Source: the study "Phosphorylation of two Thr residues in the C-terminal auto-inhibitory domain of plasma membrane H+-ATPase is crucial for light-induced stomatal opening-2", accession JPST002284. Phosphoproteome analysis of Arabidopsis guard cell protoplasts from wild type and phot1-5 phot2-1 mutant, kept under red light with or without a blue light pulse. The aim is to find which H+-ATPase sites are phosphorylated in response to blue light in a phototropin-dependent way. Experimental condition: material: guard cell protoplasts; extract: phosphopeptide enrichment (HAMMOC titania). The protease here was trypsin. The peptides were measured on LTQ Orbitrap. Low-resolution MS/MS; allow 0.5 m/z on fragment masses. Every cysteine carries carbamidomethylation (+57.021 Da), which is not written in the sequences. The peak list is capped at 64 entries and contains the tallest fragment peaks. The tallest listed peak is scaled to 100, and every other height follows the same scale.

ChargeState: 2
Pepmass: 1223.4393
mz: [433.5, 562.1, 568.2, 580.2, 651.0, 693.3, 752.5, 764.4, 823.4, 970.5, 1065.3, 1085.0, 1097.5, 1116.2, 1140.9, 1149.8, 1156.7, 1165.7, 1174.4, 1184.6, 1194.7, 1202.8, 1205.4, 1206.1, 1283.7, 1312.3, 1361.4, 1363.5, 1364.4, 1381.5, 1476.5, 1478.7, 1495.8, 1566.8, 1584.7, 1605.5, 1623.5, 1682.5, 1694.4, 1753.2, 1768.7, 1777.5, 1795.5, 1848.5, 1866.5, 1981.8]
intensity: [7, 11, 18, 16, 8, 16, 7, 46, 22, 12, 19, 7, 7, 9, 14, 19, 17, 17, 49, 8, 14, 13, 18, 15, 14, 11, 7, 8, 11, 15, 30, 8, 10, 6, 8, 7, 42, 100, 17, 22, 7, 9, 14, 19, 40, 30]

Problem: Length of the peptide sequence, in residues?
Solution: Residues: 21.

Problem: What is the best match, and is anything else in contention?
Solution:
- YQLDMTAFDS[Phospho]EDGEALDDDSE (99%)

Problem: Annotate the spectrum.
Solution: 562.1 [y5-H2O]; 580.2 [y5]; 651.0 [b5]; 693.3 [y6]; 752.5 [b6]; 764.4 [y7]; 823.4 [b7]; 970.5 [b8]; 1065.3 [y10]; 1174.4 [p-H3PO4++]; 1283.7 [b11-H3PO4]; 1361.4 [y12]; 1363.5 [b11-H2O]; 1364.4 [b11-NH3]; 1381.5 [b11]; 1476.5 [y13]; 1478.7 [b12-H2O]; 1584.7 [b14-H3PO4]; 1605.5 [y14-H2O]; 1623.5 [y14]; 1682.5 [b14]; 1694.4 [y15]; 1768.7 [b16-H3PO4]; 1777.5 [y16-H2O]; 1795.5 [y16]; 1866.5 [b16]; 1981.8 [b17]